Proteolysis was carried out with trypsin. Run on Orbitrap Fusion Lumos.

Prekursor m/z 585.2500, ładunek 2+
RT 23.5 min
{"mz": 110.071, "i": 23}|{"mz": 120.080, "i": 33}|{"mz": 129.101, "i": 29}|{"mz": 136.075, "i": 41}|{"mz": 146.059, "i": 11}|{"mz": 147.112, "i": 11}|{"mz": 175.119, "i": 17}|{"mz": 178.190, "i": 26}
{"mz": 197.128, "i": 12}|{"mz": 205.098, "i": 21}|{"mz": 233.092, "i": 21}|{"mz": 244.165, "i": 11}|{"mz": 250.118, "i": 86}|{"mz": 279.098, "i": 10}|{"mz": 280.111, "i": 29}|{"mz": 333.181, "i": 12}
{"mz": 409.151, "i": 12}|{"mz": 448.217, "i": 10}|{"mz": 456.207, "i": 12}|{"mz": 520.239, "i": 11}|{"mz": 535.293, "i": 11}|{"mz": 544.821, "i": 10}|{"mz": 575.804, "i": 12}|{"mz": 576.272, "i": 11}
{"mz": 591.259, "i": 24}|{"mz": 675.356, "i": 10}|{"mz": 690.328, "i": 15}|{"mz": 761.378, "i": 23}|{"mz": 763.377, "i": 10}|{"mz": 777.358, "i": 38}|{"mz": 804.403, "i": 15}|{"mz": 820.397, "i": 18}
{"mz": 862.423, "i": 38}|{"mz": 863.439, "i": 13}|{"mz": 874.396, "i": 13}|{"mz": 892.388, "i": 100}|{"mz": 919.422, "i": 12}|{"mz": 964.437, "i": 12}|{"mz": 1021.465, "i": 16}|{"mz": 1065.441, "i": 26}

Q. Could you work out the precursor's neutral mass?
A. The value is 1168.485 Da, the product of (m/z − 1.00728) and 2.

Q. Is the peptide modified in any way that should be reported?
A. Nope.

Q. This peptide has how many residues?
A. It has 10 residues.

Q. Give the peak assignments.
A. 129.101 -> y1-H2O | 136.075 -> imm(Y) | 147.112 -> y1 | 250.118 -> a2 | 591.259 -> y5 | 690.328 -> y6 | 777.358 -> y7 | 892.388 -> y8

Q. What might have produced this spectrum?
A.
1. NYDSVEEGEK | 99%

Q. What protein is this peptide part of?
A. Peroxisomal multifunctional enzyme type 2 (HSD17B4, P51659), residues 72 to 81.

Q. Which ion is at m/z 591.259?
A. m/z: 591.259 | Ion: y5 | Description: the last 5 residues (EEGEK), charge 1+

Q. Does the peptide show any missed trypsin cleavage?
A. Zero.